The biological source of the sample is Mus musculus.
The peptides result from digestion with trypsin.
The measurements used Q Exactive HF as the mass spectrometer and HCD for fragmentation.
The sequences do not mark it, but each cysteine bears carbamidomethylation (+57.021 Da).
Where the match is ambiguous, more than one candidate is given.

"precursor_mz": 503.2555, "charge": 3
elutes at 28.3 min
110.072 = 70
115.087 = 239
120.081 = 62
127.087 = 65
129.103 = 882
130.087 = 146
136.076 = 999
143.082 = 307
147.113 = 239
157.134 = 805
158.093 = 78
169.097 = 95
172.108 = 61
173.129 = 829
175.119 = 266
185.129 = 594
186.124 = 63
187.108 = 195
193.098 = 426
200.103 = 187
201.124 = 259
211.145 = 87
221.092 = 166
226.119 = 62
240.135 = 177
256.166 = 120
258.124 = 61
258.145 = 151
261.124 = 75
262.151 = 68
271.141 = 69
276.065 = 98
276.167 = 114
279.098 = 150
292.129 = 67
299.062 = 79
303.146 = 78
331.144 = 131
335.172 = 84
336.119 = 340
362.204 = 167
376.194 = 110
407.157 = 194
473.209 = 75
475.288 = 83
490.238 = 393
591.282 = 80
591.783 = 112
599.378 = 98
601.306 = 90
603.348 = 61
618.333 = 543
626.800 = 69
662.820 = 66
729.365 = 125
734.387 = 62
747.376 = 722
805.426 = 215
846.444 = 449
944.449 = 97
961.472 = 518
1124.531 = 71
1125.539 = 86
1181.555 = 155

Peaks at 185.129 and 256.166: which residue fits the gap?
The residue matching the gap of 71.037 is alanine (A), residue mass 71.037.

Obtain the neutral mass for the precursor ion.
Mass (neutral) 1506.745 Da, computed as (m/z − 1.00728) × 3.

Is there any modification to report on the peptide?
No reportable modification.

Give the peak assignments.
175.119: y1 +R | 262.151: y2 +S | 376.194: y3 +N | 490.238: y4 +N | 618.333: y5 +K | 747.376: y6 +E | 846.444: y7 +V | 961.472: y8 +D | 1124.531: y9 +Y | 1181.555: y10 +G | 591.282: y10²⁺ | 626.800: y11²⁺ +A | 185.129: b2 +LA | 256.166: b3 +A | 158.093: y1-NH3 | 473.209: y4-NH3 | 601.306: y5-NH3 | 729.365: y6-H2O | 944.449: y8-NH3 | 157.134: a2 | 115.087: internal-AA-CO | 143.082: internal-AA | 193.098: internal-GY-CO | 200.103: internal-AAG | 221.092: internal-GY | 240.135: internal-EK-H2O | 258.145: internal-EK | 271.141: internal-AAAG | 279.098: internal-YD | 292.129: internal-AGY | 336.119: internal-GYD | 407.157: internal-AGYD | 136.076: Y immonium | 591.783: y10²⁺+i | 1125.539: y9+i

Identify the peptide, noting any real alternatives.
1. LAAAGYDVEKNNSR (high)